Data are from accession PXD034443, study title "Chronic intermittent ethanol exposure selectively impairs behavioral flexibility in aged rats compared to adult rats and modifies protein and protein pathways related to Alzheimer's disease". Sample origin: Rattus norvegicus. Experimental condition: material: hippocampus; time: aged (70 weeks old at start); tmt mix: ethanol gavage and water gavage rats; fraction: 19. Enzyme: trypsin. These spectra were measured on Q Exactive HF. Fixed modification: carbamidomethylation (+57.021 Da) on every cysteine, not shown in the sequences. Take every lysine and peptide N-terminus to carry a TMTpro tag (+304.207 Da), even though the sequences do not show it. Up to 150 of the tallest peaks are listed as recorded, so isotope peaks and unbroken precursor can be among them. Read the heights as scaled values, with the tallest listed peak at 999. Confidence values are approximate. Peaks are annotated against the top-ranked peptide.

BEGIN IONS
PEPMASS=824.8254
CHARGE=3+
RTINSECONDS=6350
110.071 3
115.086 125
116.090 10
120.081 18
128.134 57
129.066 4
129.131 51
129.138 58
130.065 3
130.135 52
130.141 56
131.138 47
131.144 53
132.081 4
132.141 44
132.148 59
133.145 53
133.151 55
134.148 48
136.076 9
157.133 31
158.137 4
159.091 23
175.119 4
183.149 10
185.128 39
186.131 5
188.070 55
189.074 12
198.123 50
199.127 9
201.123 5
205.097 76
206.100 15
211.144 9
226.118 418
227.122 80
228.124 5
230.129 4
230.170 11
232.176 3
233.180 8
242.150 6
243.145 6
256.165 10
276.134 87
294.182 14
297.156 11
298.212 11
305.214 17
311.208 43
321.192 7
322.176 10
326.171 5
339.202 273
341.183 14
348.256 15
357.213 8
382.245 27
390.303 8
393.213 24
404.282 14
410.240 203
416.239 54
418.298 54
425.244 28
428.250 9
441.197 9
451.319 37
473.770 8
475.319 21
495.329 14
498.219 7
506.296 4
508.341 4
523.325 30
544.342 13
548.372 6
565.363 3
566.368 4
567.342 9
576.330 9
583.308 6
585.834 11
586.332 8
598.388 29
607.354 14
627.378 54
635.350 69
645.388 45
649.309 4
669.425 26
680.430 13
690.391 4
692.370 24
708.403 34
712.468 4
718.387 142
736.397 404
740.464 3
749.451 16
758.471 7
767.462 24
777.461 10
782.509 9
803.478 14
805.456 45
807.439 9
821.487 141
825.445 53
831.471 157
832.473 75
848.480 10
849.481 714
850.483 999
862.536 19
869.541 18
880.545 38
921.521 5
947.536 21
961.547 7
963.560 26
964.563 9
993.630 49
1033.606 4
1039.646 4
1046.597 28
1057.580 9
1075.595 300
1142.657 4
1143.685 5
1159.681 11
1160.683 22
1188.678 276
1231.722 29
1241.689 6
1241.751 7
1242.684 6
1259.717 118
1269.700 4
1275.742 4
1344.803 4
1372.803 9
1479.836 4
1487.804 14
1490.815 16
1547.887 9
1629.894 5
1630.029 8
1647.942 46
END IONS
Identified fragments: y9^2 at 635.350, tag reporter at 132.148, tag reporter at 129.138, tag reporter at 128.134, tag reporter at 130.141, tag reporter at 133.151, tag reporter at 131.144, tag reporter at 133.145, tag reporter at 130.135, tag reporter at 129.131, b6 at 993.630, tag reporter at 134.148, tag reporter at 131.138, tag reporter at 132.141, b5 at 880.545, y1 at 451.319, y2 at 598.388, y3 at 669.425, b4 at 767.462, b5-18 at 862.536, Imm-F at 120.081, y5 at 869.541, intact tag at 305.214, b4-18 at 749.451, b1 at 404.282, b3 at 680.430, y4 at 782.509, Imm-Y at 136.076, b2 at 567.342, y9 at 1269.700, y7 at 1039.646, y11 at 1479.836
ID: VYISLLPLDDGLSLAFK
Probability: 0.90
PTMs: only the fixed ones | Precursor mass error: +0.3 ppm | Share of listed intensity explained: 15% | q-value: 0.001 | Measured neutral mass: 2471.454 Da